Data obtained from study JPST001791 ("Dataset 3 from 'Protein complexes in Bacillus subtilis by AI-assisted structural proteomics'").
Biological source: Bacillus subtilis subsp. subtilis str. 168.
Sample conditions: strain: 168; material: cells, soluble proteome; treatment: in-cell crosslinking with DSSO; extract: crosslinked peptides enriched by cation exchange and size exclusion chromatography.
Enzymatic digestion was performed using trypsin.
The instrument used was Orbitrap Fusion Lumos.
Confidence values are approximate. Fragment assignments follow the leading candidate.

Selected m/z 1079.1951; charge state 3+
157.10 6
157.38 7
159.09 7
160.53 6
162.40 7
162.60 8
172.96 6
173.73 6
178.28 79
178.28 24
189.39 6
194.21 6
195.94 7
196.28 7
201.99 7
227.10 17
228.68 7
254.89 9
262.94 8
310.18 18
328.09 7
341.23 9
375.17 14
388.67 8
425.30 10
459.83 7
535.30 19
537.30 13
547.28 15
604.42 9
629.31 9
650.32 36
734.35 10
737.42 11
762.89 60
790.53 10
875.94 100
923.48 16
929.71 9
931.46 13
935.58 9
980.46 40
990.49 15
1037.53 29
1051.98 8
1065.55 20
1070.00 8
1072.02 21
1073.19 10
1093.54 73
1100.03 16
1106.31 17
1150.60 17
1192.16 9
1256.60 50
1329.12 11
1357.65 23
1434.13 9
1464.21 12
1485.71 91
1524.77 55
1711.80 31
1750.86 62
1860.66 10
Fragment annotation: y2 310.18; y4 537.30; y6 737.42; y8 923.48; y9 1037.53; y10 1150.60; y13 1524.77; y13^2 762.89; y15 1750.86; y15^2 875.94; y17^2 990.49; y18^2 1072.02; b5 535.30; b6 650.32; b9 980.46; b10 1093.54; b10^2 547.28; b11 1256.60; b12 1357.65; b13 1485.71; b15 1711.80; b19^2 1100.03; b13-H2O^2 734.35; a10 1065.55; precursor-H2O^3 1073.19; internal-PE 227.10; internal-PYN 375.17; imm W 159.09
Sequence: [-17.0265]-QRGPIDGSWIYTQPEPYNINGETVQVYK (very strong)
Monoisotopic mass: 3234.5622 Da
Matched intensity: 70%
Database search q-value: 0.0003
Organism: Bacillus subtilis
Measured neutral mass: 3234.563 Da
Residues the ladder does not order: Q1-I5, G7-W9, P14-E15, P16-N18, G21-E22, T23-V24, Q25-V26, Y27-K28